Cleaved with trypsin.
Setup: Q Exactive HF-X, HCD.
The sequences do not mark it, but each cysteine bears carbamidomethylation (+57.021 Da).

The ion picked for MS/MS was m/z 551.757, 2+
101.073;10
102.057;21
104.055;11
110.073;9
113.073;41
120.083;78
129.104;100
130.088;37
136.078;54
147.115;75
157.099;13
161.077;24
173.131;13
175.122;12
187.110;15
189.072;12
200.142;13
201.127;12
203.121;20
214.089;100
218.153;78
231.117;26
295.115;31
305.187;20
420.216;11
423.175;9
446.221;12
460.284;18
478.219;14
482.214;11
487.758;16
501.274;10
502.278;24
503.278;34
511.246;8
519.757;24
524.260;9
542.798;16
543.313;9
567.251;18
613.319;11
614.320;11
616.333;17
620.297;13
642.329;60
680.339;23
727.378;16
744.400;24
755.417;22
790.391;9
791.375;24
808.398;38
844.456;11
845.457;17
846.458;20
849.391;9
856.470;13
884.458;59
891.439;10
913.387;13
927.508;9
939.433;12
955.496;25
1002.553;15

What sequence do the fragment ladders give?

From precursor m/z 551.757 and charge 2+, the neutral mass comes to 1101.499 Da.

y series, reading in from the C-terminus, initial value water plus a proton (19.018):
y1 147.115: +128.097 = K
y2 218.153: +71.038 = A
y3 305.187: +87.034 = S
y4 420.216: +115.029 = D
y5 567.251: +147.035 = M(+15.99)
y6 680.339: +113.088 = L/I
y7 808.398: +128.059 = Q
Gap from the last y ion to MH+: 294.11 = a gap that could be F + M(+15.99), or M + Y

b ions: N-terminus first, starting mass one proton (1.007):
b2 295.115: +294.108 = a gap that could be F + M(+15.99), or M + Y
b3 423.175: +128.060 = Q

The steps fix (294.108 Da)QLM(ox)DSAK, where a mass stands for residues that they leave open. L is written for L/I.

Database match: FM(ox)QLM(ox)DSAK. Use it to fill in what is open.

- FM(ox): calculated 294.104, observed 294.108
The whole peptide comes to 1101.483 Da, against 1101.499 measured.

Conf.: 99%
Peak labels:
147.12: y1
218.15: y2
305.19: y3
420.22: y4
567.25: y5
680.34: y6
808.40: y7
478.22: y8^2
295.12: b2
423.18: b3
129.10: y1-18
130.09: y1-17
200.14: y2-18
201.13: y2-17
744.40: y7-64
790.39: y7-18
791.38: y7-17
891.44: y8-64
446.22: y8-64^2
231.12: b2-64
519.76: prec-64^2
101.07: imm. Q
104.06: imm. M
120.08: imm. F
Another precursor seems to contribute: RIEAGDLEAK (2+, m/z 551.31): y4 460.28, b6 642.33, b7 755.42, b8 884.46, b9 955.50